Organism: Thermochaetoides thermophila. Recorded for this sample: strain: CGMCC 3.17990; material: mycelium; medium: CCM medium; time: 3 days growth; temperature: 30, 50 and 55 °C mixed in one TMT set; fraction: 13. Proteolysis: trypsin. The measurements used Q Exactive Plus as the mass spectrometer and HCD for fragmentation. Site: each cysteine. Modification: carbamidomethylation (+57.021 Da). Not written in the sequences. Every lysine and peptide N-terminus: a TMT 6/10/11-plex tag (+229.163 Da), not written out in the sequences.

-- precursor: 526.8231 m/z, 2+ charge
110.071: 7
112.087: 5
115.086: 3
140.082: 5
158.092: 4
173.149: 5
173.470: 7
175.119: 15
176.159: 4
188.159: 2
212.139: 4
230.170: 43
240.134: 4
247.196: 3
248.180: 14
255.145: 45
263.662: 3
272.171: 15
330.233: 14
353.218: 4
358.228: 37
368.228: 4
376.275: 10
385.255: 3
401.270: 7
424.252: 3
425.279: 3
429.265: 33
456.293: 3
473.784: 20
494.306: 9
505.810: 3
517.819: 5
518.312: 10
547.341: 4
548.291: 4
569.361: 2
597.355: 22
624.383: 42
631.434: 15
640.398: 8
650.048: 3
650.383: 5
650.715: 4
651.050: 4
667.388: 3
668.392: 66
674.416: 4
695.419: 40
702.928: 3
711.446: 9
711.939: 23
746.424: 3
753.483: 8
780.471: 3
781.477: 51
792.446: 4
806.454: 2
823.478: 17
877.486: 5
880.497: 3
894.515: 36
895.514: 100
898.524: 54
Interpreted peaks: 668.392: b5 | 781.477: b6 | 255.145: y2-NH3 | 230.170: intact tag | 624.383: y6 | 695.419: y7 | 358.228: b1 | 429.265: b2 | 597.355: b4 | 272.171: y2 | 175.119: y1 | 330.233: a1 | 518.312: p-NH3(2+) | 753.483: a6 | 640.398: a5 | 401.270: a2 | 517.819: p-H2O(2+) | 650.383: b5-H2O | 112.087: R-NH3 immonium | 240.134: int APA | 368.228: y3-NH3 | 353.218: int PAAL | 158.092: y1-NH3 | 456.293: y4 | 385.255: y3 | 569.361: a4
Best candidate: QAPAALPR
Match confidence: 0.99
Mods: only the fixed ones | Formula: C44[13C]4H82N13[15N]O12 | Precursor mass error: -2.3 ppm | Cleavages seen: 6 of 7 | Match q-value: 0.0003 | Taxon: Chaetomium thermophilum | Residues whose order the peaks leave open: P3-A4